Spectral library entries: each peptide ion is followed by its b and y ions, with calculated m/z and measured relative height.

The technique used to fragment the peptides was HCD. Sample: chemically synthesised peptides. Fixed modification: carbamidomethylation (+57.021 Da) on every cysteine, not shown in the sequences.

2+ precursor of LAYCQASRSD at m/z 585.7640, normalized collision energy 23
185.128: 0.23 [b2]
221.077: 0.03 [y2]
348.192: 0.16 [b3]
377.178: 0.12 [y3]
412.172: 0.11 [y7++]
464.210: 0.26 [y4]
475.729: 0.09 [b8++]
493.703: 1.00 [y8++]
508.222: 0.09 [b4]
519.245: 0.08 [b9++]
529.222: 0.10 [y9++]
535.247: 0.40 [y5]
636.281: 0.06 [b5]
663.306: 0.54 [y6]
707.318: 0.09 [b6]
823.336: 0.52 [y7]
950.451: 0.04 [b8]
986.400: 0.43 [y8]
1057.437: 0.18 [y9]

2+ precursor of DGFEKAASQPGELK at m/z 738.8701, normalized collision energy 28
147.113: 0.25 [y1]
173.056: 0.01 [b2]
260.197: 0.47 [y2]
320.124: 0.21 [b3]
389.239: 0.04 [y3]
415.224: 0.02 [y8++]
446.261: 0.05 [y4]
449.167: 0.34 [b4]
467.717: 0.02 [b9++]
514.790: 0.25 [y10++]
516.243: 0.02 [b10++]
543.314: 1.00 [y5]
544.754: 0.03 [b11++]
577.262: 0.14 [b5]
579.312: 0.15 [y11++]
609.275: 0.07 [b12++]
648.299: 0.35 [b6]
652.846: 0.13 [y12++]
665.817: 0.02 [b13++]
671.372: 0.07 [y6]
681.357: 0.51 [y13++]
719.336: 0.25 [b7]
758.404: 0.34 [y7]
806.368: 0.09 [b8]
829.441: 0.55 [y8]
900.479: 0.82 [y9]
934.427: 0.32 [b9]
1028.573: 0.27 [y10]
1031.479: 0.01 [b10]
1088.501: 0.02 [b11]
1157.616: 0.09 [y11]
1217.543: 0.14 [b12]
1330.627: 0.05 [b13]

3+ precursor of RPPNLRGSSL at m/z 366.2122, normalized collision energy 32
132.102: 1.00 [y1]
219.134: 0.19 [y2]
254.161: 0.68 [b2]
367.725: 0.35 [b6++]
396.235: 0.28 [b7++]
422.238: 0.11 [y8++]
439.751: 0.55 [b8++]
465.257: 0.62 [b4]
483.267: 0.58 [b9++]
519.289: 0.25 [y5]
578.341: 0.26 [b5]
632.373: 0.25 [y6]
746.416: 0.09 [y7]
878.495: 0.19 [b8]

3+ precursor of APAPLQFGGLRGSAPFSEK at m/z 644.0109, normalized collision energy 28
147.113: 0.03 [y1]
169.097: 0.28 [b2]
240.134: 0.18 [b3]
276.155: 0.01 [y2]
337.187: 0.01 [b4]
363.187: 0.02 [y3]
450.271: 0.01 [b5]
489.754: 0.01 [y9++]
546.296: 0.01 [y10++]
574.807: 0.01 [y11++]
578.330: 0.01 [b6]
603.317: 0.04 [y12++]
607.309: 0.04 [y5]
626.844: 0.01 [b13++]
662.362: 0.01 [b14++]
676.852: 0.09 [y13++]
678.346: 0.01 [y6]
725.398: 0.01 [b7]
740.881: 0.16 [y14++]
782.420: 0.01 [b8]
784.423: 0.01 [b16++]
797.423: 0.12 [y15++]
822.399: 0.01 [y8]
827.939: 0.01 [b17++]
845.949: 1.00 [y16++]
881.468: 0.45 [y17++]
892.460: 0.01 [b18++]
929.994: 0.04 [y18++]
1148.606: 0.01 [y11]
1205.627: 0.01 [y12]
1352.696: 0.01 [y13]
1480.754: 0.01 [y14]

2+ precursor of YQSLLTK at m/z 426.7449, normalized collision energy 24
147.113: 0.06 [y1]
248.160: 0.13 [y2]
292.129: 0.32 [b2]
345.213: 0.02 [y6++]
361.245: 0.07 [y3]
379.161: 0.02 [b3]
474.329: 0.05 [y4]
492.245: 0.01 [b4]
561.361: 1.00 [y5]
605.329: 0.01 [b5]
689.419: 0.28 [y6]
706.377: 0.01 [b6]

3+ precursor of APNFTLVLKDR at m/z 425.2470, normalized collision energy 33
169.097: 0.12 [b2]
175.119: 0.60 [y1]
209.624: 0.03 [y3++]
266.166: 0.13 [y4++]
283.140: 0.03 [b3]
290.146: 0.23 [y2]
315.700: 0.11 [y5++]
372.242: 0.17 [y6++]
418.241: 0.58 [y3]
422.766: 0.19 [y7++]
430.208: 0.01 [b4]
492.797: 0.01 [b9++]
496.300: 0.25 [y8++]
531.325: 1.00 [y4]
553.322: 0.29 [y9++]
601.848: 0.04 [y10++]
630.393: 0.60 [y5]
644.340: 0.03 [b6]
743.477: 0.36 [y6]
844.525: 0.41 [y7]
856.493: 0.02 [b8]
991.594: 0.07 [y8]
1105.636: 0.04 [y9]

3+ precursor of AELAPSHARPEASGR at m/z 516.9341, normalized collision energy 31
175.119: 0.01 [y1]
201.087: 0.22 [b2]
308.656: 0.01 [y6++]
314.171: 0.16 [b3]
385.208: 0.02 [b4]
389.198: 0.11 [b8++]
390.210: 0.02 [y4]
422.225: 0.03 [y8++]
490.755: 0.04 [y9++]
519.252: 0.01 [y5]
534.271: 0.06 [y10++]
582.797: 1.00 [y11++]
616.305: 0.03 [y6]
618.316: 0.40 [y12++]
674.858: 0.49 [y13++]
739.379: 0.02 [y14++]

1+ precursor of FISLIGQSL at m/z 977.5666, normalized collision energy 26
132.102: 0.01 [y1]
219.134: 0.02 [y2]
261.160: 0.16 [b2]
347.193: 0.09 [y3]
348.192: 0.25 [b3]
404.214: 0.10 [y4]
461.276: 1.00 [b4]
517.298: 0.42 [y5]
574.360: 0.58 [b5]
630.382: 0.17 [y6]
631.381: 0.14 [b6]
717.414: 0.20 [y7]
759.440: 0.27 [b7]
830.498: 0.01 [y8]
846.472: 0.22 [b8]

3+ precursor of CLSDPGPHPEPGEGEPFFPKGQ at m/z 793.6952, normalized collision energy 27
274.122: 0.30 [b2]
332.193: 0.01 [y3]
361.154: 0.09 [b3]
410.721: 0.39 [y7++]
429.246: 0.35 [y4]
476.181: 0.24 [b4]
545.735: 0.02 [b10++]
576.314: 0.12 [y5]
645.312: 0.10 [y12++]
687.293: 0.05 [b13++]
723.382: 0.02 [y6]
758.359: 0.06 [y14++]
780.325: 0.11 [b15++]
820.435: 0.40 [y7]
864.367: 0.02 [b8]
875.415: 0.04 [y16++]
903.926: 0.02 [y17++]
952.452: 1.00 [y18++]
975.920: 0.02 [b18++]
1006.499: 0.06 [y9]
1009.966: 0.08 [y19++]
1053.482: 0.38 [y20++]
1090.462: 0.07 [b10]
1110.024: 0.02 [y21++]
1289.616: 0.05 [y12]
1559.643: 0.05 [b15]

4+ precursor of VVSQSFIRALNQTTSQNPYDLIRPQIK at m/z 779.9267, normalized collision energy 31
147.113: 0.10 [y1]
199.144: 0.83 [b2]
260.197: 0.06 [y2]
286.176: 0.13 [b3]
414.235: 0.03 [b4]
434.292: 0.10 [y7++]
485.308: 0.24 [y4]
494.782: 0.02 [b9++]
501.267: 0.03 [b5]
558.305: 0.03 [y14+++]
621.864: 0.62 [y10++]
641.409: 0.25 [y5]
648.335: 0.03 [b6]
678.885: 0.27 [y11++]
742.915: 0.09 [y12++]
754.493: 0.14 [y6]
786.096: 0.12 [y20+++]
786.431: 0.37 [y13++]
823.791: 0.09 [y21+++]
836.954: 0.35 [y14++]
872.813: 0.15 [y22+++]
887.478: 0.27 [y15++]
901.824: 0.37 [y23+++]
944.510: 0.19 [y24+++]
951.508: 0.06 [y16++]
973.521: 1.00 [y25+++]
982.604: 0.23 [y8]
988.557: 0.10 [b9]
1006.544: 0.08 [y26+++]
1008.529: 0.13 [y17++]
1100.590: 0.06 [y19++]
1101.641: 0.06 [b10]
1215.684: 0.06 [b11]
1242.720: 0.58 [y10]
1356.763: 0.15 [y11]

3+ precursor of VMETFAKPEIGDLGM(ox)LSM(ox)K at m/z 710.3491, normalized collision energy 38
147.113: 0.27 [y1]
231.116: 0.89 [b2]
294.148: 0.28 [y2]
360.159: 1.00 [b3]
381.180: 0.41 [y3]
461.206: 0.08 [b4]
494.264: 0.22 [y4]
641.300: 0.07 [y5]
698.321: 0.38 [y6]
725.868: 0.07 [y13++]
811.405: 0.21 [y7]
926.432: 0.12 [y8]
983.454: 0.26 [y9]
1033.502: 0.16 [b9]
1096.538: 0.10 [y10]
1322.633: 0.40 [y12]

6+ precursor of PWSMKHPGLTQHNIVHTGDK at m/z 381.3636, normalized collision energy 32
147.113: 0.80 [y1]
210.608: 0.10 [y4++]
256.460: 0.16 [b6+++]
257.145: 0.13 [y7+++]
262.140: 0.31 [y2]
279.138: 0.22 [y5++]
284.139: 0.69 [b2]
295.159: 0.08 [y8+++]
319.161: 0.77 [y3]
328.672: 0.13 [y6++]
340.846: 0.11 [y9+++]
371.171: 0.58 [b3]
384.187: 0.26 [b6++]
420.209: 1.00 [y4]
461.224: 0.17 [b8++]
467.568: 0.10 [b12+++]
505.582: 0.20 [b13+++]
510.765: 0.14 [y9++]
517.766: 0.13 [b9++]
557.268: 0.60 [y5]
568.289: 0.06 [b10++]
630.307: 0.18 [b5]
632.319: 0.13 [b11++]
656.336: 0.37 [y6]
767.366: 0.09 [b6]
769.420: 0.13 [y7]
883.463: 0.14 [y8]

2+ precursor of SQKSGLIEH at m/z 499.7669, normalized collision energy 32
156.077: 1.00 [y1]
216.098: 0.05 [b2]
285.119: 0.04 [y2]
392.222: 0.04 [y7++]
568.309: 0.02 [y5]
655.341: 0.08 [y6]
783.436: 0.07 [y7]
843.457: 0.03 [b8]

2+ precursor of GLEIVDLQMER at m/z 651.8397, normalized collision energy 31
171.113: 0.61 [b2]
175.119: 0.09 [y1]
300.155: 0.78 [b3]
304.162: 0.07 [y2]
338.676: 0.01 [y5++]
413.239: 0.20 [b4]
435.202: 0.14 [y3]
445.724: 0.02 [y7++]
502.266: 0.01 [y8++]
512.308: 0.04 [b5]
563.261: 0.22 [y4]
566.787: 0.01 [y9++]
623.329: 0.01 [y10++]
627.335: 0.02 [b6]
676.345: 0.34 [y5]
740.419: 0.01 [b7]
791.372: 0.82 [y6]
868.477: 0.01 [b8]
890.440: 1.00 [y7]
1003.524: 0.36 [y8]
1132.567: 0.14 [y9]